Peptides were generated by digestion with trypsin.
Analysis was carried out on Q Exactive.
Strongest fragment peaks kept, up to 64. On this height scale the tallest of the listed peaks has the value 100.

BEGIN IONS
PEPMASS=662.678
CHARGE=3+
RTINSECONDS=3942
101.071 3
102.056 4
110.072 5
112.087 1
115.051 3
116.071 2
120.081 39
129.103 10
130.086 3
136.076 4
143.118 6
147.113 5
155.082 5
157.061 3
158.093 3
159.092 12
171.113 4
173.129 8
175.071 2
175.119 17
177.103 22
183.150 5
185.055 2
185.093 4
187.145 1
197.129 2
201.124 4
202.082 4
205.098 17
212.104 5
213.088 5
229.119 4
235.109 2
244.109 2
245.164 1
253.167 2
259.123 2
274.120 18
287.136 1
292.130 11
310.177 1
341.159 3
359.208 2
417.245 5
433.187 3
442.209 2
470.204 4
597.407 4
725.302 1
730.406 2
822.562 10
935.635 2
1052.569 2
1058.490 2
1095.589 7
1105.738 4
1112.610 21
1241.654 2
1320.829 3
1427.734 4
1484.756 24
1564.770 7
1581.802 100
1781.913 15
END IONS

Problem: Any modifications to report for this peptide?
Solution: No, there is none to report.

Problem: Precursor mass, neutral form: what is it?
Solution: First m/z − 1.00728, then × 3: 1985.012 Da.

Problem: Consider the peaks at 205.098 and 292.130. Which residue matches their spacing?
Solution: Gap 87.032: serine (S), residue mass 87.032.

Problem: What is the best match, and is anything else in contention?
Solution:
#1 GFSLPGWEPERLAELER [99%]

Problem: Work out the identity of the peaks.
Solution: 102.056 = imm. E; 112.087 = imm. R-NH3; 120.081 = imm. F; 155.082 = internal PG; 158.093 = y1-NH3; 159.092 = imm. W; 173.129 = internal SL-CO; 175.119 = y1; 177.103 = a2; 201.124 = internal SL; 205.098 = b2; 235.109 = internal FS; 244.109 = internal GW; 274.120 = b3-H2O; 287.136 = y2-NH3; 292.130 = b3; 341.159 = internal PGW; 417.245 = y3; 470.204 = internal PGWE; 730.406 = y6; 1095.589 = y9-NH3; 1112.610 = y9; 1241.654 = y10; 1427.734 = y11; 1484.756 = y12; 1564.770 = y13-NH3; 1581.802 = y13; 1781.913 = y15

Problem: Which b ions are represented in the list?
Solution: b2 and b3.

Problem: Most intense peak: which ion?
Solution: The peak at m/z 1581.802 is the ion y13, which here means the last 13 residues (PGWEPERLAELER), charge 1+.

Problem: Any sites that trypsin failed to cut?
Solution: It contains 1, located after R11.

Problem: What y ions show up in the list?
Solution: y1, y3, y6, y9, y10, y11, y12, y13 and y15.